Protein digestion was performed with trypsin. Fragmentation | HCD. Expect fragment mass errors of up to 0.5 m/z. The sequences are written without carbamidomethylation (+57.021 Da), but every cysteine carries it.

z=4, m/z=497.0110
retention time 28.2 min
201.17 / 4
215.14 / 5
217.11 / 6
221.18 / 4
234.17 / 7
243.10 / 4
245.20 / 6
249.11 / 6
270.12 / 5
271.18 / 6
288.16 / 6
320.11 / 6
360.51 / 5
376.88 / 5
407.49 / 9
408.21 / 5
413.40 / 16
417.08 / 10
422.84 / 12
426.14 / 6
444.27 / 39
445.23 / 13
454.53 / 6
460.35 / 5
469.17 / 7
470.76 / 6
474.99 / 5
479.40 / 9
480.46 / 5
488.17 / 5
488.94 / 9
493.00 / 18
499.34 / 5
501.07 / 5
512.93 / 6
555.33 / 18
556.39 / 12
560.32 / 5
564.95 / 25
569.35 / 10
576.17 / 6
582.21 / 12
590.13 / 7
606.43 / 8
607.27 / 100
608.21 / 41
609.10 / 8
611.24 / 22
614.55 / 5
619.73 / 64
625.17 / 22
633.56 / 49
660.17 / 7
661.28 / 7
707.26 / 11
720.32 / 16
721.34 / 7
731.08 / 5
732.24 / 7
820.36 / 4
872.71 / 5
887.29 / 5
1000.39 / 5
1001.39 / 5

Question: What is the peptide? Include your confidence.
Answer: {"KLEDAERDGNHIYGVIR": "99%"}

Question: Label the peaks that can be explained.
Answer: 288.16 -> y2 | 422.84 -> b11³⁺ | 444.27 -> y4 | 445.23 -> y4 iso1 | 469.17 -> b4-NH3 | 479.40 -> b8²⁺ | 564.95 -> b10²⁺ | 582.21 -> y15³⁺ | 607.27 -> y5 | 608.21 -> y5 iso1 | 619.73 -> y16³⁺ | 633.56 -> b11²⁺ | 720.32 -> y6 | 721.34 -> y6 iso1

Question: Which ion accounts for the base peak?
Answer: At m/z 607.27 the ion is y5, which denotes the last 5 residues (YGVIR), charge 1+.

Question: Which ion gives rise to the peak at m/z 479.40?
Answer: The signal at m/z 479.40 corresponds to b8²⁺, namely the first 8 residues (KLEDAERD), charge 2+.